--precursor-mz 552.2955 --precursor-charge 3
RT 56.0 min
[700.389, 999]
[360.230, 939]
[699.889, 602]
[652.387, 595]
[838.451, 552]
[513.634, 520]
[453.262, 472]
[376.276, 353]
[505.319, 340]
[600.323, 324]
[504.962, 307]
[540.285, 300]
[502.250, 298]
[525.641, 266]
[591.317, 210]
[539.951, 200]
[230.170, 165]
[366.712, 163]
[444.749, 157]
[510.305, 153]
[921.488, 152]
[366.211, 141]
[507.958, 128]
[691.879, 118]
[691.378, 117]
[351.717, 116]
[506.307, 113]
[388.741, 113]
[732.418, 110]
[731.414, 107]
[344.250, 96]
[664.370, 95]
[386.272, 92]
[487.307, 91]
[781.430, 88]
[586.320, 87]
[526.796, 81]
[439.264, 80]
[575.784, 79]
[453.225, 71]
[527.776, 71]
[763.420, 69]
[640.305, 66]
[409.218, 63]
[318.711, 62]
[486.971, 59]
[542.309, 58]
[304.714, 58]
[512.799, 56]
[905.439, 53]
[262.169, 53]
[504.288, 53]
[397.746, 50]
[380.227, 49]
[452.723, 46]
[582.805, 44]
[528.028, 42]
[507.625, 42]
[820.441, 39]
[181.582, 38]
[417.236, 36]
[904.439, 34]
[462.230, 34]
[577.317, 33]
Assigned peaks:
m/z 376.276: y1
m/z 505.319: y2
m/z 652.387: y3
m/z 781.430: y4
m/z 838.451: y5
m/z 386.272: b1
m/z 262.169: b2 2+
m/z 318.711: b3 2+
m/z 409.218: b4 2+
m/z 502.250: b6 2+
m/z 575.784: b7 2+
m/z 640.305: b8 2+
m/z 487.307: y2-H2O
m/z 763.420: y4-H2O
m/z 820.441: y5-H2O
m/z 921.488: y6-H3PO4
m/z 586.320: y8-H3PO4 2+
m/z 506.307: b2-NH3
m/z 360.230: b4-H3PO4 2+
m/z 388.741: b5-H3PO4 2+
m/z 453.262: b6-H3PO4 2+
m/z 526.796: b7-H3PO4 2+
m/z 591.317: b8-H3PO4 2+
m/z 230.170: whole tag
Top candidate: (tmt)-RHLT(ph)GEFEK(tmt)
Reliability: 0.99
Bonds covered: 8 of 8
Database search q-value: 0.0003
Protein: GTP-binding nuclear protein Ran (P38545)
Position in protein: 28-36
Species: Plasmodium falciparum
Order not shown by the fragments: none

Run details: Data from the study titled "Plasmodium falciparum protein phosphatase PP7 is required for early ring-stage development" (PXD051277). The sample comes from Plasmodium falciparum 3D7. The sample: strain: 3D7 DiCre PP7-HA:loxP; material: schizonts (saponin-lysed parasite pellet); medium: RPMI 1640 with Albumax II in human erythrocytes; extract: SMOAC phosphopeptide enrichment, basic reversed-phase fractionation; tmt channels: vehicle (DMSO) vs rapamycin-induced PP7 disruption, 5 each; fraction: fraction 4. The proteins were cleaved with trypsin. Spectra were acquired by CID fragmentation; the instrument was Orbitrap Eclipse.